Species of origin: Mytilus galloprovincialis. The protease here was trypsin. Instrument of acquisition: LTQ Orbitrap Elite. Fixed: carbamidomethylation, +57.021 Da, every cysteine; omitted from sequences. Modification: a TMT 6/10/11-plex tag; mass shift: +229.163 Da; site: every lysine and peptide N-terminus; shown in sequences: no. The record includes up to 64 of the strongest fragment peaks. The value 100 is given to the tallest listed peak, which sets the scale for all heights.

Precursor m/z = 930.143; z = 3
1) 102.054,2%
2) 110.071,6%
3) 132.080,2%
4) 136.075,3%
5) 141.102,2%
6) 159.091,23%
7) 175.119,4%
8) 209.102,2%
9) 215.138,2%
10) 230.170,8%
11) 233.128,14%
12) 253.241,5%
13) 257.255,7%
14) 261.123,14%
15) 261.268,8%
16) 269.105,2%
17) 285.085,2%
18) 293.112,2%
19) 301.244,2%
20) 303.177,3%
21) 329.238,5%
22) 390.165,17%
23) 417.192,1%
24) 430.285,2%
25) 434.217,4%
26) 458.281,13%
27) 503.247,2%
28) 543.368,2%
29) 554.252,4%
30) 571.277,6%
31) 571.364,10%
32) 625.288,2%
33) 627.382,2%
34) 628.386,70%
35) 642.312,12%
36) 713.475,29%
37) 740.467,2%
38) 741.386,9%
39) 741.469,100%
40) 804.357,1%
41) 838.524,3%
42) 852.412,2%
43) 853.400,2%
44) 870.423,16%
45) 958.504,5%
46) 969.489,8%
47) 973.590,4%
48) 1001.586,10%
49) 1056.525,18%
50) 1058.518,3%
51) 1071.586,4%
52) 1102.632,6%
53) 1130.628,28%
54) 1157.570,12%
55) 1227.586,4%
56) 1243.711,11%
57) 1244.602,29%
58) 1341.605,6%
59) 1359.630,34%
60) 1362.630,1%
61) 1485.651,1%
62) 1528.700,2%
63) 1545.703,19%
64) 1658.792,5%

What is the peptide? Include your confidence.
VELGIPYELWDSTSVEVAHMQR (0.99)

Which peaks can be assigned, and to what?
mz,ion
175.119,y1
303.177,y2
434.217,y3
571.277,y4
642.312,y5
741.386,y6
870.423,y7
969.489,y8
1056.525,y9
1157.570,y10
1244.602,y11
1359.630,y12
1545.703,y13
1658.792,y14
329.238,b1
458.281,b2
571.364,b3
628.386,b4
741.469,b5
838.524,b6
1001.586,b7
1130.628,b8
1243.711,b9
417.192,y3-NH3
554.252,y4-NH3
625.288,y5-NH3
852.412,y7-H2O
853.400,y7-NH3
1227.586,y11-NH3
301.244,a1
430.285,a2
543.368,a3
713.475,a5
973.590,a7
1102.632,a8
209.102,AH internal
233.128,PY-CO internal
261.123,PY internal
269.105,HM internal
293.112,YE internal
390.165,PYE internal
503.247,IPYE internal
804.357,PYELWD internal
102.054,immonium E
110.071,immonium H
136.075,immonium Y
159.091,immonium W
230.170,intact tag

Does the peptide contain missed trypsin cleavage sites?
Zero missed sites.